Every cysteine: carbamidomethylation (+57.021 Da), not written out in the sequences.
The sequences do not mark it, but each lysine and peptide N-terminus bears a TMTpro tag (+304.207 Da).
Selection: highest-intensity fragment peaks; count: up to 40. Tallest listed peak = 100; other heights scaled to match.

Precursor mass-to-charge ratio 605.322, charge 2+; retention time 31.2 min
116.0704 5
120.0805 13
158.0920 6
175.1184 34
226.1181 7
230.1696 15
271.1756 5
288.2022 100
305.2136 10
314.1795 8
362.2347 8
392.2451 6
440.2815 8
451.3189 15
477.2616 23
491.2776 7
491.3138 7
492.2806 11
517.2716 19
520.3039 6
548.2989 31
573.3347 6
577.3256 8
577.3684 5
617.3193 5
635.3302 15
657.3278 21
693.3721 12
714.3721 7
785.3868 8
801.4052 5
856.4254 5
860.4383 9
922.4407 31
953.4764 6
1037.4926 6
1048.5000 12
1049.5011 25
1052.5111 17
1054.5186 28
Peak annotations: 175.1184 = y1, 288.2022 = y2, 517.2716 = y4, 392.2451 = b1, 491.3138 = b2, 693.3721 = b4, 922.4407 = b6, 158.0920 = y1-NH3, 271.1756 = y2-NH3, 305.2136 = intact tag
Putative peptide: SVSDNDIR, near certain
Elemental formula: C43[13C]7H85N13[15N]2O19 | Calculated mass: 1208.6322 Da | Intensity explained: 40% | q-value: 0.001 | From protein: Transitional endoplasmic reticulum ATPase (VCP, P55072) | Location: 746-753 | Species: Homo sapiens | Residues whose order the peaks leave open: S3-D4, N5-D6

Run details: Species sampled: Homo sapiens. Proteins were proteolysed with trypsin. MS instrument: Orbitrap Exploris 480 | fragmentation: HCD.